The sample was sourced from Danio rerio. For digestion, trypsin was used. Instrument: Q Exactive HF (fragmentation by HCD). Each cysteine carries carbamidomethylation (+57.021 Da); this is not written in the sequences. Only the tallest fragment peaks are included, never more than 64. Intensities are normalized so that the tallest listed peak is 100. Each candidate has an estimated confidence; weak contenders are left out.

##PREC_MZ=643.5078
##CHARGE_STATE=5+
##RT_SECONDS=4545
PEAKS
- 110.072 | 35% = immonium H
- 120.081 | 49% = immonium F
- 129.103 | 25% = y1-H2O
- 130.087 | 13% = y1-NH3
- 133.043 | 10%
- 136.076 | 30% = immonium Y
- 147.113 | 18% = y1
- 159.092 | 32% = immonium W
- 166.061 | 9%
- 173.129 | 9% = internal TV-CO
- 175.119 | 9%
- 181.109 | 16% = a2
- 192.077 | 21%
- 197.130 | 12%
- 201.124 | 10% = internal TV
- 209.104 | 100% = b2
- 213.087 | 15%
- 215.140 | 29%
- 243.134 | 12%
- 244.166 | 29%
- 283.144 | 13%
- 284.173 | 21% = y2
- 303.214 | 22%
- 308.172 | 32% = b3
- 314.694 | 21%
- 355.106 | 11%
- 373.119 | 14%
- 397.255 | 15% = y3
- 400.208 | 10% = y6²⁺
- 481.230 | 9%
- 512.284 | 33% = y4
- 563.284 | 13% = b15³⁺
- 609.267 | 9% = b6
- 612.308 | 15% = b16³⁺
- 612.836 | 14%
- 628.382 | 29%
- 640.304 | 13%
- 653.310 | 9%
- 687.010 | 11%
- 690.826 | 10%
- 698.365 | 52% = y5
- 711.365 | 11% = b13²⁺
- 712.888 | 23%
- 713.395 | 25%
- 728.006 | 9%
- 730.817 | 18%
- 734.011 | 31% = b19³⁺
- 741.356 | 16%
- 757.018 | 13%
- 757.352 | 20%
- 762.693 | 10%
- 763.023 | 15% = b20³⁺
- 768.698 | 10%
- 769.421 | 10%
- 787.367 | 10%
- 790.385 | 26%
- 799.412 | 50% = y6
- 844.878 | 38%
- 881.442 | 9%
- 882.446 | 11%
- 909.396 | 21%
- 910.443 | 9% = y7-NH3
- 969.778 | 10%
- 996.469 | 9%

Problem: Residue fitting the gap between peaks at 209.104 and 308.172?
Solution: The difference is 99.068, which corresponds to valine (V), residue mass 99.068.

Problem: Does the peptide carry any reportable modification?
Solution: Yes - deamidation on N4 and oxidation on M13.

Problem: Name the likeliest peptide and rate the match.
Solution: AHVN(deam)GETVVRPLM(ox)HEFYSDSQTWDIHK (probable); AHVN(deam)GETVVRP(ox)LMHEFYSDSQTWDIHK (outside chance)